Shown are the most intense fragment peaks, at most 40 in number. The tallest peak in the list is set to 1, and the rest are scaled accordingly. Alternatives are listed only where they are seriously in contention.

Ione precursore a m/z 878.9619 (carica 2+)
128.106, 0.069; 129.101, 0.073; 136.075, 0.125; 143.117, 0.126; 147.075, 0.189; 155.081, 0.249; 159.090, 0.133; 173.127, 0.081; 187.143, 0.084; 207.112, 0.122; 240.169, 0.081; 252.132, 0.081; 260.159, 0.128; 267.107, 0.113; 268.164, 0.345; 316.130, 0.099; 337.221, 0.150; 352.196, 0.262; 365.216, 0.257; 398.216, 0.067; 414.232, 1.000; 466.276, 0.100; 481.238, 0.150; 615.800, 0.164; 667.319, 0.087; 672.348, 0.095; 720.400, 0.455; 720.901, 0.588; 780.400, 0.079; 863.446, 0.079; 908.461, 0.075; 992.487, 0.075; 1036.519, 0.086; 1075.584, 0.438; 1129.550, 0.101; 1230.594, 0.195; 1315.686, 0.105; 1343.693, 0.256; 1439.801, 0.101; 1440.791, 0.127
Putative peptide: TLHEWLQQHGIPGLQ
Probability correct: 99%
Mods: none; Molecular formula: C80H121N23O22; Bond coverage: 10 of 14; Protein: Multifunctional protein CAD (CAD, P27708); Protein positions: 103-117; Observed mass: 1755.909 Da
Interpreted peaks: 147.08 = y1, 260.16 = y2, 414.23 = y4, 352.20 = b3, 481.24 = b4, 667.32 = b5, 780.40 = b6, 908.46 = b7, 1036.52 = b8, 1230.59 = b10, 615.80 = b10²⁺, 1343.69 = b11, 672.35 = b11²⁺, 187.14 = a2, 1315.69 = a11, 155.08 = internal-PG, 267.11 = internal-HE, 268.16 = internal-GIP, 316.13 = internal-EW, 159.09 = W immonium

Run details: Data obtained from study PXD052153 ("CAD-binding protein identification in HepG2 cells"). The sample under study is from Homo sapiens. Recorded for this sample: strain: HepG2; material: cell lysate; genotype: stable expression of FLAG-tagged CAD; treatment: pull-down with bait FLAG-CAD; extract: anti-FLAG M2 affinity purification, on-bead tryptic digest. Protein cleavage by trypsin. Recorded with HCD fragmentation (instrument: Q Exactive).